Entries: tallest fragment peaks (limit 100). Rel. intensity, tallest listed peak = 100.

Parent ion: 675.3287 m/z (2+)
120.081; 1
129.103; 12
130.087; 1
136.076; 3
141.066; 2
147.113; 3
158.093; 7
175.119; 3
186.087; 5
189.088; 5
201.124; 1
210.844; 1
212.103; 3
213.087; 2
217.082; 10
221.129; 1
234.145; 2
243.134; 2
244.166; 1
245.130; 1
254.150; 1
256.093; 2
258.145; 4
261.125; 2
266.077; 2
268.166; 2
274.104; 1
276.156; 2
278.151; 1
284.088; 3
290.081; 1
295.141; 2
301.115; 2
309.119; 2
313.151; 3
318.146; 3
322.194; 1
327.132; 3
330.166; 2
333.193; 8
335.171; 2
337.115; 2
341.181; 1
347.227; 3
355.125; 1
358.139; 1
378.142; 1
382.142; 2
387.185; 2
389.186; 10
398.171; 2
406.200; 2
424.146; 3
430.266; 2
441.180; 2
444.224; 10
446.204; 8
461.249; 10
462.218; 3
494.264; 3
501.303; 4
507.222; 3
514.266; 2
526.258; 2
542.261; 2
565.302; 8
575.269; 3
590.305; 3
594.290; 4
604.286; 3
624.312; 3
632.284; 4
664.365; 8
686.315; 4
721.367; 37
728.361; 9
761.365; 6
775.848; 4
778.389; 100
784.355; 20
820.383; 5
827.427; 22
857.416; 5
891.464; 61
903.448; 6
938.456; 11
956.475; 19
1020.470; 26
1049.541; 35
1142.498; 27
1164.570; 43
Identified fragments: y1 147.113; y2 333.193; y3 461.249; y4 624.312; y5 721.367; y6 778.389; y9 1049.541; y10 1164.570; b2 186.087; b3 301.115; b4 358.139; y1-H2O 129.103; y1-NH3 130.087; y3-NH3 444.224; y6-NH3 761.365; b3-NH3 284.088; a2 158.093; DGT-H2O internal 256.093; PY internal 261.125; LGP internal 268.166; DGT internal 274.104; GPY internal 318.146; DGTL internal 387.185; GPYQ internal 446.204; immonium Y 136.076
Proposed sequence: NADGTLGPYQWK (confidence 99%)
Molecular formula: C61H88N16O19; Theoretical neutral mass: 1348.6412 Da; Precursor mass error: +1.2 ppm; Matched intensity: 46%; Backbone bonds with an ion: 9 of 11; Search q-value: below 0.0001; Organism: Toxoplasma gondii; Residues the ladder does not order: N1-A2, T5-L6

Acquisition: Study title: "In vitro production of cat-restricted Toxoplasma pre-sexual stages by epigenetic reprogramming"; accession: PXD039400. Species in the dataset: Homo sapiens and Toxoplasma gondii RH. Sample details: strain: RH AP2XII-1 mAID / AP2XI-2 mAID; material: infected human foreskin fibroblast cells; genotype: AP2XII-1 and AP2XI-2 conditional double knockdown (auxin-inducible degron); treatment: indole-3-acetic acid (AP2 depletion); time: 48 h; medium: DMEM with 10% fetal bovine serum. Cleaved with trypsin. Data were collected on Q Exactive HF.